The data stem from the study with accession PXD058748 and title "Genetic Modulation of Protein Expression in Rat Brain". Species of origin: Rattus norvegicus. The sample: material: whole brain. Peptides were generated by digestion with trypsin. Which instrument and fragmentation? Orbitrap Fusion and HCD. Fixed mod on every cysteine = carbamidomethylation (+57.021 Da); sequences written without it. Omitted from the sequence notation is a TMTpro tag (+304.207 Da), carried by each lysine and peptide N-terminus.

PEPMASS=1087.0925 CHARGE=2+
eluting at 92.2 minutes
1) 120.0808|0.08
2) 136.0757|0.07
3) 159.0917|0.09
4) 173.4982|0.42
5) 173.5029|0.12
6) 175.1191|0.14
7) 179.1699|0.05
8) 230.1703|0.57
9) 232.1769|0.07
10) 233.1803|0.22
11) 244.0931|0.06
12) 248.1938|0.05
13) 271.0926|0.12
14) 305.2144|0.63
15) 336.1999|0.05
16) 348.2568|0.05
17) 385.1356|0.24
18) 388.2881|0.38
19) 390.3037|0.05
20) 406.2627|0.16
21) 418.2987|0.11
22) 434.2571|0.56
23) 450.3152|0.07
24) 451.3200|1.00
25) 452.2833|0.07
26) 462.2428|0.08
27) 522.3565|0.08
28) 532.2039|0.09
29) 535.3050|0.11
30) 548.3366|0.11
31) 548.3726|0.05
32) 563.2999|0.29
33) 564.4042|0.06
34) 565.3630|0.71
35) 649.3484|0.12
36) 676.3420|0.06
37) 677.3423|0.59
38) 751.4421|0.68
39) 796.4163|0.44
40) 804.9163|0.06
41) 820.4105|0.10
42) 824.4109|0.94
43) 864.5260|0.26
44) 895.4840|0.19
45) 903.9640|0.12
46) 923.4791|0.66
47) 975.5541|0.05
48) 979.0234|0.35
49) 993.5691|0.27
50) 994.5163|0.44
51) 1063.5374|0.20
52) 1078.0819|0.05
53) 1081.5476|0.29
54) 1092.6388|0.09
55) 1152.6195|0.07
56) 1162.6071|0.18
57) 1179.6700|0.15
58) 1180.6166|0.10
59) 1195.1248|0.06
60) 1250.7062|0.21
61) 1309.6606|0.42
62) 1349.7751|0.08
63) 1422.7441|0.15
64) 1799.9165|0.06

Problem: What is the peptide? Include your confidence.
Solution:
- EENFVASVELWNK (confidence 0.99)

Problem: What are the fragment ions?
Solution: 451.3200: y(1) +K | 565.3630: y(2) +N | 751.4421: y(3) +W | 864.5260: y(4) +L | 993.5691: y(5) +E | 1092.6388: y(6) +V | 1179.6700: y(7) +S | 1250.7062: y(8) +A | 1349.7751: y(9) +V | 434.2571: b(1) +E | 563.2999: b(2) +E | 677.3423: b(3) +N | 824.4109: b(4) +F | 923.4791: b(5) +V | 994.5163: b(6) +A | 1081.5476: b(7) +S | 1180.6166: b(8) +V | 1309.6606: b(9) +E | 1422.7441: b(10) +L | 548.3366: y(2)-NH3 | 975.5541: y(5)-H2O | 1063.5374: b(7)-H2O | 1162.6071: b(8)-H2O | 406.2627: a(1) | 535.3050: a(2) | 649.3484: a(3) | 796.4163: a(4) | 895.4840: a(5) | 1152.6195: a(8) | 1078.0819: precursor-H2O(2+) | 244.0931: int(EN) | 120.0808: imm. F | 159.0917: imm. W | 305.2144: whole tag

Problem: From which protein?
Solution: MAP kinase-activating death domain protein (Madd, A0A0G2KA27), residues 1112 to 1124.

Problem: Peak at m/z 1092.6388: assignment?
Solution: The m/z 1092.6388 peak is y(6), meaning the last 6 residues (VELWNK), charge 1+.